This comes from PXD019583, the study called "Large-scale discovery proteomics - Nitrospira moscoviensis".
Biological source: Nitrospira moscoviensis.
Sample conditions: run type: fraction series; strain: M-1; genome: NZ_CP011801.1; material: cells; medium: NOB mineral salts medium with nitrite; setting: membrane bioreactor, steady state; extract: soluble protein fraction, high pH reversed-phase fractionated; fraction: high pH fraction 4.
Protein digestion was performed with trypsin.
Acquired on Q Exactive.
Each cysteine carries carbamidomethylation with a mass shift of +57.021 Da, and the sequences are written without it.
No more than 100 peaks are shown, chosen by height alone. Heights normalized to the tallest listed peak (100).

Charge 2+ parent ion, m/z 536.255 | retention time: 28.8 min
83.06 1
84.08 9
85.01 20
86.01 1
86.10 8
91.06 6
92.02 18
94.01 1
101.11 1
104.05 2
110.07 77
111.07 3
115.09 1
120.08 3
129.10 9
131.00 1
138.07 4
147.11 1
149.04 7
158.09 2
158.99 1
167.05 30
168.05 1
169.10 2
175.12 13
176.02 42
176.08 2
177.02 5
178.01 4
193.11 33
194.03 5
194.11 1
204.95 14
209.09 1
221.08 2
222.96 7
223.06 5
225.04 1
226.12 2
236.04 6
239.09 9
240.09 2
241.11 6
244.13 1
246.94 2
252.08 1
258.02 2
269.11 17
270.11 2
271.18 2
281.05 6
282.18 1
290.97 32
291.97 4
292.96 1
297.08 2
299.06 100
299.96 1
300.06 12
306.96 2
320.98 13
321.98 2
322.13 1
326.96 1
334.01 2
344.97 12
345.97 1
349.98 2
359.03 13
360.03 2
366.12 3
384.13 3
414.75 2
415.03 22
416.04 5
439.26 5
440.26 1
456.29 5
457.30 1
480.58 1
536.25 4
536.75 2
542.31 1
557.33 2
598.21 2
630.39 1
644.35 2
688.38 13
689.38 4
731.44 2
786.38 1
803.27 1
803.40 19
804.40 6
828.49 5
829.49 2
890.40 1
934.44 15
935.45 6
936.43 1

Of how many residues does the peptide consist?
9 residues long.

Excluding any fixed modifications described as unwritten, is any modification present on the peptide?
Negative.

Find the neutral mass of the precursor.
Neutral mass = 2 × (m/z − 1.00728) = 1070.495 Da.

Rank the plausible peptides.
HMDMTPALR, probability 0.99

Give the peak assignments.
86.10 (immonium L/I) | 104.05 (immonium M) | 110.07 (immonium H) | 111.07 (immonium H 13C) | 158.09 (y1-NH3) | 175.12 (y1) | 241.11 (a2) | 269.11 (b2) | 270.11 (b2 13C) | 271.18 (y2-NH3) | 282.18 (internal-PAL) | 366.12 (b3-H2O) | 384.13 (b3) | 439.26 (y4-NH3) | 456.29 (y4) | 536.25 (prec++) | 536.75 (prec++ 13C) | 557.33 (y5) | 598.21 (b5-H2O) | 688.38 (y6) | 689.38 (y6 13C) | 786.38 (y7-NH3) | 803.40 (y7) | 804.40 (y7 13C) | 934.44 (y8) | 935.45 (y8 13C)

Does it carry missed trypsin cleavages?
There are none.

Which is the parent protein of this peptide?
Ribosome hibernation promoting factor (NITMOv2_1239, A0A0K2GAN6), residues 9 to 17.

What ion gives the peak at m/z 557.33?
The ion y5 accounts for m/z 557.33: the last 5 residues (TPALR), charge 1+.

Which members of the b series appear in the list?
b2 and b3.